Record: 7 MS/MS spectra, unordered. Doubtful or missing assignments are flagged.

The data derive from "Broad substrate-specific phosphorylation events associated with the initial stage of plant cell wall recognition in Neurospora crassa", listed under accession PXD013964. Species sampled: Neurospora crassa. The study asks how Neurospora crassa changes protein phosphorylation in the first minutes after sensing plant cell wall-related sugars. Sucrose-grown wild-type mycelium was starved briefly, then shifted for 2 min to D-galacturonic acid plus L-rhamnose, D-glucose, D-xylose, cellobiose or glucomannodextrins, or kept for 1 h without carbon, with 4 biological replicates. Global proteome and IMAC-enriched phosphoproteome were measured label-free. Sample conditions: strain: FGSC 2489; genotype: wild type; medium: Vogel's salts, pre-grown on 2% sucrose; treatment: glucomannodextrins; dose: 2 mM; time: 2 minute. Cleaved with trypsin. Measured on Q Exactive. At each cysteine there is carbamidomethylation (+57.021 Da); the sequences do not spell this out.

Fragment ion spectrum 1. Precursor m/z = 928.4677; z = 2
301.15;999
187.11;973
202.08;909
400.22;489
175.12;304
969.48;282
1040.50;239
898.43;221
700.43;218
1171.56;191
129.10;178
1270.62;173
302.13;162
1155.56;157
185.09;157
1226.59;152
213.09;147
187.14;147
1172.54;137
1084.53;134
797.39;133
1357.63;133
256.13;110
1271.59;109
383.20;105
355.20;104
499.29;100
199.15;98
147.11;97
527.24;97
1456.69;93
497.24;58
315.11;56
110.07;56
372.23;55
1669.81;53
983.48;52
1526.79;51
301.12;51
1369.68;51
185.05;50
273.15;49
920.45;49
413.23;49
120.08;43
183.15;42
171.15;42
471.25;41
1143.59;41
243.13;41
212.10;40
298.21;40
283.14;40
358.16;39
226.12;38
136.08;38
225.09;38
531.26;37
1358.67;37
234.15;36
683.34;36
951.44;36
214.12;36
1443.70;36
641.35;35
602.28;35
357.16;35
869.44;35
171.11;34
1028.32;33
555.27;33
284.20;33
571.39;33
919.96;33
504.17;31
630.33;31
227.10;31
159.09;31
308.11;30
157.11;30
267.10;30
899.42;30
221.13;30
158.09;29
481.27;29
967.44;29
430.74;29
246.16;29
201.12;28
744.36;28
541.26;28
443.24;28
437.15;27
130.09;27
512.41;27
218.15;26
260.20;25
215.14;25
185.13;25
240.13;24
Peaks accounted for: y2 +PA = 187.11 | y3 +D = 302.13 | y8 = 869.44 | y9 +N = 983.48 | y10 +T = 1084.53 | y11 +A = 1155.56 | y12 +A = 1226.59 | y13 +M = 1357.63 | y14 +V = 1456.69 | b2 +SN = 202.08 | b3 +V = 301.15 | b4 +V = 400.22 | b5 +V = 499.29 | b6 +M = 630.33 | b11 = 1143.59 | b16 = 1669.81 | b2-17 = 185.05 | b3-18 = 283.14 | b4-17 = 383.20 | b5-18 = 481.27 | b7-18 = 683.34 | b10-18 = 969.48 | a3 = 273.15 | p-17^2+ = 919.96 | VV-28 internal = 171.15 | DP-28 internal = 185.09 | VV internal = 199.15 | SI internal = 201.12 | PN internal = 212.10 | DP internal = 213.09 | NV internal = 214.12 | VVV internal = 298.21 | PNSID internal = 527.24
Peptide call: SNVVVMAATNRPNSIDPA
ID confidence: 0.99
Other contenders: -
Calculated monoisotopic mass: 1854.9258 Da; Species: Neurospora crassa; Precursor neutral mass: 1854.921 Da

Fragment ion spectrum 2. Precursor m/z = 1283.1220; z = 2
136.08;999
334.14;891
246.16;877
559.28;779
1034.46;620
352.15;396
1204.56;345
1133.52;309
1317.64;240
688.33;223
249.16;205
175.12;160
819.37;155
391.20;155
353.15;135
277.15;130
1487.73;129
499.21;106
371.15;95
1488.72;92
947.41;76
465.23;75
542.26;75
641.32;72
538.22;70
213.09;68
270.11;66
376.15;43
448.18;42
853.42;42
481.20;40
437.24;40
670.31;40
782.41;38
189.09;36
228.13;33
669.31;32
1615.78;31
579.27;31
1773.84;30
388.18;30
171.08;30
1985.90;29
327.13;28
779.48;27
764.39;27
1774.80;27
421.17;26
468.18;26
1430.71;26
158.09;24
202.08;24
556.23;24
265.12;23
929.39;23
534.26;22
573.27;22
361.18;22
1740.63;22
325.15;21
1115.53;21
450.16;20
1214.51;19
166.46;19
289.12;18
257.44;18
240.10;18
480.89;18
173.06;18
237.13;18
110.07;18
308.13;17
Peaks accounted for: y1 +R = 175.12 | y2 +A = 246.16 | y3 +D = 361.18 | y5 +PT = 559.28 | y6 +E = 688.33 | y7 +M = 819.37 | y8 +Q = 947.41 | y9 +S = 1034.46 | y10 +V = 1133.52 | y11 +A = 1204.56 | y12 +L = 1317.64 | b2 +ST = 189.09 | b3 +Y = 352.15 | b4 +I = 465.23 | b5 +N = 579.27 | y1-17 = 158.09 | y5-17 = 542.26 | y6-18 = 670.31 | b2-18 = 171.08 | b3-18 = 334.14 | a4 = 437.24 | PD internal = 213.09 | IN internal = 228.13 | YI-28 internal = 249.16 | TY internal = 265.12 | PDG internal = 270.11 | YI internal = 277.15 | NPD internal = 327.13 | PDGT internal = 371.15 | YIN internal = 391.20 | PDGTQ internal = 499.21 | PDGTQG internal = 556.23 | imm(Y) = 136.08
Peptide call: STYINPDGTQGLLAVSQMEPTDAR with an M+1 precursor
ID confidence: 0.98
Other contenders: -
Calculated monoisotopic mass: 2563.2224 Da; Species: Neurospora crassa; Precursor neutral mass: 2564.229 Da (M+1 peak)

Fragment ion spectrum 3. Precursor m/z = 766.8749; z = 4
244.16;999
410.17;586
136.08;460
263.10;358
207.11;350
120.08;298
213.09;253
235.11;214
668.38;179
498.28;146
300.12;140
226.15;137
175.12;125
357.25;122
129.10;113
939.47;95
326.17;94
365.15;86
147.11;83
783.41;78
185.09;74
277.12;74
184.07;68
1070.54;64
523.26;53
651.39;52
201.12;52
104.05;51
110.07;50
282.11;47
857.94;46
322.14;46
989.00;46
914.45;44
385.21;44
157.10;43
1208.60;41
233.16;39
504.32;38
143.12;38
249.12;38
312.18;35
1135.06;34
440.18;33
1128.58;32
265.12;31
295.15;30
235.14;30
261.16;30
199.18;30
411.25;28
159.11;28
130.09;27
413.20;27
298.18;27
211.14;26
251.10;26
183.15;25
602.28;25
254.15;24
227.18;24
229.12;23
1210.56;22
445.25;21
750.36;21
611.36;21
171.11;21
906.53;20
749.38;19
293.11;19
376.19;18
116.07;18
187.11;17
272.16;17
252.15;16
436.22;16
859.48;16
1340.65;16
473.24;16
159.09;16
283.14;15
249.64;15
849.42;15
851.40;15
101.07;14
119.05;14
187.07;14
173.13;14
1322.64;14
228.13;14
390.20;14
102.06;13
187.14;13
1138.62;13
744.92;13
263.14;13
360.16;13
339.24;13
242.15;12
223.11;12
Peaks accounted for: y1 +R = 175.12 | y2 +H = 312.18 | y3 +V = 411.25 | y4 +S = 498.28 | y4^2+ = 249.64 | y5 +I = 611.36 | y6 +G = 668.38 | y7 +D = 783.41 | y8 +M = 914.45 | y10 +TI = 1128.58 | y12 +PD = 1340.65 | y15^2+ +FAR = 857.94 | y16^2+ +Y = 939.47 | y17^2+ +V = 989.00 | y18^2+ +Y = 1070.54 | y19^2+ +E = 1135.06 | y20^2+ +F = 1208.60 | y22^2+ +DI = 1322.64 | b2 +AY = 235.11 | b3 +S = 322.14 | y2-17 = 295.15 | y15-17^2+ = 849.42 | a2 = 207.11 | SPD-18 internal = 282.11 | SPD internal = 300.12 | PDI internal = 326.17 | IMD internal = 360.16 | DIF internal = 376.19 | IFE internal = 390.20 | SPDI internal = 413.20 | FEY internal = 440.18 | PDIF internal = 473.24 | PDIFE internal = 602.28 | imm(E) = 102.06 | imm(M) = 104.05 | imm(H) = 110.07 | imm(F) = 120.08 | imm(Y) = 136.08
Peptide call: AYSPDIFEYVYFARPDTIMDGISVHR with an M+2 precursor
ID confidence: 0.99
Other contenders: -
Calculated monoisotopic mass: 3061.4644 Da; Species: Neurospora crassa; Precursor neutral mass: 3063.470 Da (M+2 peak)

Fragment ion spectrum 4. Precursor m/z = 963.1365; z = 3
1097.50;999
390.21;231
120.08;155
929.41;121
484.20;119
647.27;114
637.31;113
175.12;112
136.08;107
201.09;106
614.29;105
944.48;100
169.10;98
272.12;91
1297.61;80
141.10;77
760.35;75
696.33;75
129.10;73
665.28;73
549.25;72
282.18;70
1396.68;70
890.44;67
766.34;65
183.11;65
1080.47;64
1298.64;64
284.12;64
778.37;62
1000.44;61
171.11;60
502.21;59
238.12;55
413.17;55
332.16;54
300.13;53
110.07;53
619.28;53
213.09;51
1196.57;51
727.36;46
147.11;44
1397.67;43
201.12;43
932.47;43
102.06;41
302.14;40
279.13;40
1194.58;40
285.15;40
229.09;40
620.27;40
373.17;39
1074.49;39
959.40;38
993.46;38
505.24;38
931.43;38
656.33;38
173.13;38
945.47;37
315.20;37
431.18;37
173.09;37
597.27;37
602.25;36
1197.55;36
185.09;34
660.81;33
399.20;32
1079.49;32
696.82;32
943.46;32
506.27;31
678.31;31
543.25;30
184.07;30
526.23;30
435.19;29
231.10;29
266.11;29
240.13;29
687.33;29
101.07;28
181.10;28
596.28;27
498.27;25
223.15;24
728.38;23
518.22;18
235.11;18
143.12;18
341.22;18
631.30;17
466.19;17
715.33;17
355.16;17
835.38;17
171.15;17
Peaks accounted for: y1 +R = 175.12 | y3 +SQ = 390.21 | y4 +D = 505.24 | y5 +N = 619.28 | y6 +F = 766.34 | y7 +Y = 929.41 | y8 +A = 1000.44 | y9 +P = 1097.50 | y9^2+ = 549.25 | y10 +V = 1196.57 | y11 +T = 1297.61 | y12 +V = 1396.68 | b2 +ET = 231.10 | b3 +A = 302.14 | b4 +E = 431.18 | b5 +A = 502.21 | b6 +Y = 665.28 | b7 +L = 778.37 | b8 +G = 835.38 | b10 +GT = 993.46 | y5-17 = 602.25 | y9-18 = 1079.49 | y9-17 = 1080.47 | b2-18 = 213.09 | b3-18 = 284.12 | b4-18 = 413.17 | b5-18 = 484.20 | b6-18 = 647.27 | b7-18 = 760.35 | a1 = 102.06 | PA-28 internal = 141.10 | LG-28 internal = 143.12 | PA internal = 169.10 | LG internal = 171.11 | TA internal = 173.09 | TV-28 internal = 173.13 | TV-18 internal = 183.11 | AE internal = 201.09 | TV internal = 201.12 | NN internal = 229.09 | AY internal = 235.11 | AEA internal = 272.12 | NAV internal = 285.15 | NNA internal = 300.13 | PAY internal = 332.16 | TAEA internal = 373.17 | VNNA internal = 399.20 | AEAY internal = 435.19 | imm(Q) = 101.07 | imm(F) = 120.08 | imm(Y) = 136.08
Peptide call: ETAEAYLGGTVNNAVVTVPAYFNDSQR with an M+1 precursor
ID confidence: 0.95
Other contenders: -
Calculated monoisotopic mass: 2885.3832 Da; Species: Neurospora crassa; Precursor neutral mass: 2886.388 Da (M+1 peak)

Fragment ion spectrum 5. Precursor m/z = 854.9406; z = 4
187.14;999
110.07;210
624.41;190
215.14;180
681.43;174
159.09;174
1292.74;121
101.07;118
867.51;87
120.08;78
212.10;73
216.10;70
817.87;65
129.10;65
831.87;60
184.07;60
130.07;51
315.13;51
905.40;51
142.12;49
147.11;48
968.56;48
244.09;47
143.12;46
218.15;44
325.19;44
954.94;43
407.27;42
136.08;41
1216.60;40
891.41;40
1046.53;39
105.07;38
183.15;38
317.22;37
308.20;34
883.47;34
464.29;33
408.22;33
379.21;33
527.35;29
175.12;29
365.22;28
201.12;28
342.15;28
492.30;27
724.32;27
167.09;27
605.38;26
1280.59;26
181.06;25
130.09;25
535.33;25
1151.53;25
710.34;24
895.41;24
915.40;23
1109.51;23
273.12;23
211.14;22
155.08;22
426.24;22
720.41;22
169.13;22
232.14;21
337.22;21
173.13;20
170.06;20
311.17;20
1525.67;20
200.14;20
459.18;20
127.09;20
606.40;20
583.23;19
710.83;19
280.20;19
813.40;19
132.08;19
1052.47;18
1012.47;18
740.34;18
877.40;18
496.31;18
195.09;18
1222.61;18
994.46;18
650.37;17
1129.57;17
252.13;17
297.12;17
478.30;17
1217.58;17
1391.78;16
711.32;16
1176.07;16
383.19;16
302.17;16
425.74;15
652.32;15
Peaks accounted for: y1 +K = 147.11 | y2 +A = 218.15 | y3 +V = 317.22 | y5 +PI = 527.35 | y6 +P = 624.41 | y7 +G = 681.43 | y8 +W = 867.51 | y9 +T = 968.56 | y12 +PNL = 1292.74 | b2 +TI = 215.14 | b3 +S = 302.17 | b18^2+ = 1012.47 | y1-18 = 129.10 | y1-17 = 130.09 | y2-18 = 200.14 | y2-17 = 201.12 | y8-17^2+ = 425.74 | a2 = 187.14 | GP-28 internal = 127.09 | GP internal = 155.08 | GH-28 internal = 167.09 | PI-28 internal = 183.15 | GH internal = 195.09 | PI internal = 211.14 | PN internal = 212.10 | SQ internal = 216.10 | GAD internal = 244.09 | GPP internal = 252.13 | SQG internal = 273.12 | PPI internal = 308.20 | VPN internal = 311.17 | PNL internal = 325.19 | GHF internal = 342.15 | GPPI internal = 365.22 | PPIV internal = 407.27 | PNLT internal = 426.24 | PPIVA internal = 478.30 | imm(Q) = 101.07 | imm(H) = 110.07 | imm(F) = 120.08 | imm(W) = 159.09
Peptide call: TISQGADWLHVDIMDGHFVPNLTWGPPIVAK with an M+2 precursor
ID confidence: 0.90
Other contenders: -
Calculated monoisotopic mass: 3413.7231 Da; Species: Neurospora crassa; Precursor neutral mass: 3415.733 Da (M+2 peak)

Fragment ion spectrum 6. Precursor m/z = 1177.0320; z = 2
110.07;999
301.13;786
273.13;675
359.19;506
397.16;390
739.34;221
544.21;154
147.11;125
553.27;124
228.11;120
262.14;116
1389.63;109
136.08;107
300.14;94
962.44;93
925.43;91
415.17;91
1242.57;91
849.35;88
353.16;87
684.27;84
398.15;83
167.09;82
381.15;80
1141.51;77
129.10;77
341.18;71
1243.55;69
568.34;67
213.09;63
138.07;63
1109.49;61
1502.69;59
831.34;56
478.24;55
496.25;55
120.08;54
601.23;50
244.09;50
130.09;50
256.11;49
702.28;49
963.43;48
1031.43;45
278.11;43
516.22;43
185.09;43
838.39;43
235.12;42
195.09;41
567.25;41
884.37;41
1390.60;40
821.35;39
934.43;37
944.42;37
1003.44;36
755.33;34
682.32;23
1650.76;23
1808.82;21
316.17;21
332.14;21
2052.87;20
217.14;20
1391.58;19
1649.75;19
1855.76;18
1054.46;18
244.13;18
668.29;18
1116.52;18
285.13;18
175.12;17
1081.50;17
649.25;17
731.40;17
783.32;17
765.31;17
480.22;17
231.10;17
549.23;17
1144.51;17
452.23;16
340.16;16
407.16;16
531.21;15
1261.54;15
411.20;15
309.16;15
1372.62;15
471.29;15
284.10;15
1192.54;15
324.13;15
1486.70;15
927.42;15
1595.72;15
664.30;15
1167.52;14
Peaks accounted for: y1 +K = 147.11 | y2 +D = 262.14 | y3 +P = 359.19 | y4 +H = 496.25 | y5 +G = 553.27 | y6 +E = 682.32 | y7 +G = 739.34 | y8 +V = 838.39 | y9 +S = 925.43 | y10 +E = 1054.46 | y11 +S = 1141.51 | y12 +T = 1242.57 | y13 +F = 1389.63 | y14 +L = 1502.69 | y15 +F = 1649.75 | b2 +HY = 301.13 | b3 +N = 415.17 | b4 +E = 544.21 | b5 +G = 601.23 | b6 +T = 702.28 | b7 +F = 849.35 | b8 +L = 962.44 | b9 +F = 1109.49 | y1-18 = 129.10 | y1-17 = 130.09 | y2-18 = 244.13 | y3-18 = 341.18 | y4-18 = 478.24 | y6-18 = 664.30 | y13-17 = 1372.62 | b3-18 = 397.16 | b6-18 = 684.27 | b7-18 = 831.34 | b8-18 = 944.42 | b10-18 = 1192.54 | b14-17 = 1595.72 | a2 = 273.13 | a4 = 516.22 | p-17^2+ = 1167.52 | GH-28 internal = 167.09 | PD-28 internal = 185.09 | GH internal = 195.09 | PD internal = 213.09 | HP internal = 235.12 | NE internal = 244.09 | YN internal = 278.11 | EGH internal = 324.13 | GEGH internal = 381.15 | imm(H) = 110.07 | imm(F) = 120.08 | imm(Y) = 136.08 | y15 isotope = 1650.76
Peptide call: HYNEGTFLFTSESVGEGHPDK with an M+2 precursor
ID confidence: 0.99
Other contenders: -
Calculated monoisotopic mass: 2350.0502 Da; Species: Neurospora crassa; Precursor neutral mass: 2352.049 Da (M+2 peak)

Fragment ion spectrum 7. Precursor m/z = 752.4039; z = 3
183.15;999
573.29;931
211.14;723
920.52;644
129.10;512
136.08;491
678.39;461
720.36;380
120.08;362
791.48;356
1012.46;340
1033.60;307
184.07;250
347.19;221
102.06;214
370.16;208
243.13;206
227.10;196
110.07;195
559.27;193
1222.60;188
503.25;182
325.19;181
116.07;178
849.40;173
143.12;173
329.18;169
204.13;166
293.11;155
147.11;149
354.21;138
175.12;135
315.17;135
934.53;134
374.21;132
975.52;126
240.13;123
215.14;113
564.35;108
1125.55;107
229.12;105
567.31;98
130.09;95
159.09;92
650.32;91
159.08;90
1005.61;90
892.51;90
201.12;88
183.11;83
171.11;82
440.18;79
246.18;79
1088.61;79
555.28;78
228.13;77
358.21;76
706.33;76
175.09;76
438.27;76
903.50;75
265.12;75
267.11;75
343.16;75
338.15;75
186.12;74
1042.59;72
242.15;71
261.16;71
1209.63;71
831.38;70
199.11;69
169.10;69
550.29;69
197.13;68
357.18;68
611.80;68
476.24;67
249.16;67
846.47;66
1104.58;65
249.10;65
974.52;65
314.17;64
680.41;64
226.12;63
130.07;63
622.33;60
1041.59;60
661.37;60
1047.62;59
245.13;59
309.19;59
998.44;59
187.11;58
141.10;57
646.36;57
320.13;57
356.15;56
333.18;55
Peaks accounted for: y1 +K = 147.11 | y2 +G = 204.13 | y3 +E(me) = 347.19 | y4 +E = 476.24 | y5 +P = 573.29 | y6 +F = 720.36 | y7 +E = 849.40 | y8 +Y = 1012.46 | y9 +L = 1125.55 | y10 +P = 1222.60 | y10^2+ = 611.80 | b2 +KG = 186.12 | b4 +PA = 354.21 | b6 +PL = 564.35 | b7 +N = 678.39 | b8 +L = 791.48 | b9 +E = 920.52 | b10 +I = 1033.60 | y1-18 = 129.10 | y1-17 = 130.09 | y2-17 = 187.11 | y3-18 = 329.18 | y5-18 = 555.28 | y7-18 = 831.38 | b2-17 = 169.10 | b7-17 = 661.37 | a10 = 1005.61 | PL-28 internal = 183.15 | PE-28 internal = 199.11 | PL internal = 211.14 | LE-28 internal = 215.14 | GPA internal = 226.12 | PE internal = 227.10 | LN internal = 228.13 | LE internal = 243.13 | FP internal = 245.13 | YE-28 internal = 265.12 | YE internal = 293.11 | PLN internal = 325.19 | NLE internal = 357.18 | PEE(me) internal = 370.16 | PLY internal = 374.21 | PLNL internal = 438.27 | YEF internal = 440.18 | PLYE internal = 503.25 | PLNLE internal = 567.31 | PLYEF internal = 650.32 | imm(E) = 102.06 | imm(F) = 120.08 | imm(Y) = 136.08
Peptide call: KGPAPLNLEIPLYEFPEE(me)GK
ID confidence: 0.65
Other contenders: KGPAPLNLEIPLYEFPE(me)EGK (0.25)
The fragments leave the site open.
Species: Neurospora crassa; Precursor neutral mass: 2254.190 Da